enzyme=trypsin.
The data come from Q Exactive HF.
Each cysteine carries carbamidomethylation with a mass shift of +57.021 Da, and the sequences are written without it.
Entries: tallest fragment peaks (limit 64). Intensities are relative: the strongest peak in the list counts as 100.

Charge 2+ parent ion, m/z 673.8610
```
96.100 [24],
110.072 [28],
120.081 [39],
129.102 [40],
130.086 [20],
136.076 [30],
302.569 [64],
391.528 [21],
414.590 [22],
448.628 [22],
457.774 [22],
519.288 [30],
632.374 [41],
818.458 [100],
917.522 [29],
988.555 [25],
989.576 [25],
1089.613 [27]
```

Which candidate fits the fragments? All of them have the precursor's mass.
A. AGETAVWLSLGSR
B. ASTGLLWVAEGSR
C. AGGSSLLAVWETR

A, which is AGETAVWLSLGSR.

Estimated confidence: 90%
Peaks accounted for: 519.288: y5+ | 632.374: y6+ | 818.458: y7+ | 917.522: y8+ | 988.555: y9+ | 1089.613: y10+